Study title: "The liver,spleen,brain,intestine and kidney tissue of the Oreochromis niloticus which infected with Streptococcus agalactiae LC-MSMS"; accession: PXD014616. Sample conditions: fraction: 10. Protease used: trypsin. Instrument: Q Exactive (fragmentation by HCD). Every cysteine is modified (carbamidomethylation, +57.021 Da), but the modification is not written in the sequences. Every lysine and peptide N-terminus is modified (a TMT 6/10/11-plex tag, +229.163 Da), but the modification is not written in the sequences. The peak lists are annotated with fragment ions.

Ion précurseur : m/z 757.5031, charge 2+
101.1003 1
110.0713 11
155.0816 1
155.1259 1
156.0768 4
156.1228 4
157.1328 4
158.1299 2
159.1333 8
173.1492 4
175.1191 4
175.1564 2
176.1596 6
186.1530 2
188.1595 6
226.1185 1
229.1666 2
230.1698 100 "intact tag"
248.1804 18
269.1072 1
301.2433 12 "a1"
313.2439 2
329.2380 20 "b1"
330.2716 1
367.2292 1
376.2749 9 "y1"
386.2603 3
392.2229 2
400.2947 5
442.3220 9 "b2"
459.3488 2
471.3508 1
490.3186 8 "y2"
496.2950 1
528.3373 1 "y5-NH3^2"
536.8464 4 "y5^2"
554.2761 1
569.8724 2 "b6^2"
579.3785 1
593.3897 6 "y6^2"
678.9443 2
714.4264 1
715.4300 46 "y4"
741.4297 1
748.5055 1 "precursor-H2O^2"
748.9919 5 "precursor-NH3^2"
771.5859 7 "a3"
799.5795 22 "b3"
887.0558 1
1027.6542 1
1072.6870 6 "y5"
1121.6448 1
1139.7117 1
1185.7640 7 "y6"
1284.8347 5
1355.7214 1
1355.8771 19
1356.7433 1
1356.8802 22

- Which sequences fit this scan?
  1. VLKPQNK | fairly confident

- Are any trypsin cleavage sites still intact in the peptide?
  No site was missed.